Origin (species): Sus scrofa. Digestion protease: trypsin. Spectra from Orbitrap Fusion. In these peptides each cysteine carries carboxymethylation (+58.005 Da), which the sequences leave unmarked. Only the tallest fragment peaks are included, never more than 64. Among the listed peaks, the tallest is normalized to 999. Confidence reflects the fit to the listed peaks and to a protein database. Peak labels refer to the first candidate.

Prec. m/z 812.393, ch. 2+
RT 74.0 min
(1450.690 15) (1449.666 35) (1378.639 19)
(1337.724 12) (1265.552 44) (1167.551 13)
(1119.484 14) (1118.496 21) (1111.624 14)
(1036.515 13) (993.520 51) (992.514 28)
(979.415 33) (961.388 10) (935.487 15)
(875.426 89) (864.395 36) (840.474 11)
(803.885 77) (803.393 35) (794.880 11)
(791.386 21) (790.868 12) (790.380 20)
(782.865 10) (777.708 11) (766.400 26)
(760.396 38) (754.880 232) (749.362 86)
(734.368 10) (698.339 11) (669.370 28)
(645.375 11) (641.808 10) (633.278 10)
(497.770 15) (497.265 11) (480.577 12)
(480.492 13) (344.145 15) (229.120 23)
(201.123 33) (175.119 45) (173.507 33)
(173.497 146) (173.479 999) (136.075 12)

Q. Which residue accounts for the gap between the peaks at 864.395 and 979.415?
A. The step is 115.020; aspartate (D) has residue mass 115.027 and matches it.

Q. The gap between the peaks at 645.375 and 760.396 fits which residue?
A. gap=115.021; residue=aspartate (D); residue mass=115.027

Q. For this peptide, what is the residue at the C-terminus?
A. R (arginine).

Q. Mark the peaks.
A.
175.119	y1 +R
749.362	y6
864.395	y7 +D
979.415	y8 +D
698.339	y11^2+ +LFR
754.880	y12^2+ +L
229.120	b2 +DL
645.375	b5 +LFR
760.396	b6 +D
875.426	b7 +D
1265.552	b10 +TQC
633.278	b10^2+
1378.639	b11 +L
1449.666	b12 +A
1118.496	y9-NH3
201.123	a2
803.393	precursor-H2O^2+
803.885	precursor-NH3^2+

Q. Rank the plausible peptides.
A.
1. DLLFRDDTQCLAR	firm, 99%

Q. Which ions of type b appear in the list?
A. b2, b5, b6, b7, b10, b11 and b12.

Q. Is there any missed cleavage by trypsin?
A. 1 (after R5).

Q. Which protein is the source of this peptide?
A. Serotransferrin (TF, P09571), residues 637 to 649; it is shared, with other genes numbering 23.